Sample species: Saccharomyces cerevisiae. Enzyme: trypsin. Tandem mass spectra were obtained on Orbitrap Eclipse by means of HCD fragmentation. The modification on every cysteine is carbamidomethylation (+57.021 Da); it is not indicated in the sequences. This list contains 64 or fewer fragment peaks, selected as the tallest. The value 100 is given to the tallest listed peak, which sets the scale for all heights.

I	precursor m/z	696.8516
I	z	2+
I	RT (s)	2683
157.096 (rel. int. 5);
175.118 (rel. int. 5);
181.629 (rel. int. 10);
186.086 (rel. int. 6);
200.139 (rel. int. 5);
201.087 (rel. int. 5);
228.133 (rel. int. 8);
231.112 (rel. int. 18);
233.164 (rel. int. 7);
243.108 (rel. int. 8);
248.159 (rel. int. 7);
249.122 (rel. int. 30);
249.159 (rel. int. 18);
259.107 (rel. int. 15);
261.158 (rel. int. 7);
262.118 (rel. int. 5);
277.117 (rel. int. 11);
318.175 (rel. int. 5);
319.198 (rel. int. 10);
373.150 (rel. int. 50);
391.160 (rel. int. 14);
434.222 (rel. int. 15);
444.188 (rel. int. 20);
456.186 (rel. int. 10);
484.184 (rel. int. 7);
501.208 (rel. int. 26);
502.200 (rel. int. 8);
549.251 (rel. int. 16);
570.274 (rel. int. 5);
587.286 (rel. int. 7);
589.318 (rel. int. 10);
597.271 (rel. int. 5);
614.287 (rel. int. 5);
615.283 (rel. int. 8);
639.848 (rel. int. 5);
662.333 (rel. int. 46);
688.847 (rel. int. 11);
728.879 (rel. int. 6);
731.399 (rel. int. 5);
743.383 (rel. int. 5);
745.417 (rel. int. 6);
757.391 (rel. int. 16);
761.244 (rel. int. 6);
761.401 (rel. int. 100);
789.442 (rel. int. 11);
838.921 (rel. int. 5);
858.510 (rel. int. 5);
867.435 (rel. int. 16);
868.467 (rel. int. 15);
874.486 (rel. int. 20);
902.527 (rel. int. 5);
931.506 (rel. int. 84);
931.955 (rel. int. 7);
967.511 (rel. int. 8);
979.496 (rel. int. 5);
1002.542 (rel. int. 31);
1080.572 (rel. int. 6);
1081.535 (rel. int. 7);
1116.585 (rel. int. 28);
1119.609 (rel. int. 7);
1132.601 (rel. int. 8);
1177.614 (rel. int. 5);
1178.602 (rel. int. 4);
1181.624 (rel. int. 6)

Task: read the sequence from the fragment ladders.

The uncharged mass of the precursor at m/z 696.8516 (2+) is 1391.689 Da.

y-ion series, C-terminus onward, starting at 19.018 (water plus a proton):
y2 248.159: +229.141 = tentatively K + T, order unknown
y3 319.198: +71.039 = A
y4 434.222: +115.024 = D
y5 549.251: +115.029 = D
y6 662.333: +113.082 = L/I
y7 761.401: +99.068 = V
y8 874.486: +113.085 = L/I
y9 931.506: +57.020 = G
y10 1002.542: +71.036 = A
y11 1116.585: +114.043 = N
From the final y ion to the whole peptide (MH+): 276.11 = tentatively E + F, order unknown

b ions: N-terminus first, starting mass one proton (1.007):
b2 277.117: +276.110 = tentatively E + F, order unknown
b3 391.160: +114.043 = N

So far the sequence reads (276.110 Da)NAGLVLDDA(229.141 Da), with masses in place of the unread parts. Leu and Ile weigh the same, so both are written L.

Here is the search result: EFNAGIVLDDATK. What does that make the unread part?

276.110 = EF (calculated 276.111)
229.141 = TK (calculated 229.143)
The whole peptide comes to 1391.693 Da, against 1391.689 measured.

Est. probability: 0.99
Fragment annotation:
* 761.401 = y7
* 931.506 = y9
* 373.150 = b3-H2O
* 662.333 = y6
* 1002.542 = y10
* 249.122 = a2
* 1116.585 = y11
* 501.208 = b5-H2O
* 444.188 = b4-H2O
* 874.486 = y8
* 549.251 = y5
* 259.107 = b2-H2O
* 434.222 = y4
* 391.160 = b3
* 277.117 = b2
* 319.198 = y3
* 243.108 = internal NAG
* 248.159 = y2
* 186.086 = internal NA
* 262.118 = internal FN
* 614.287 = b6-H2O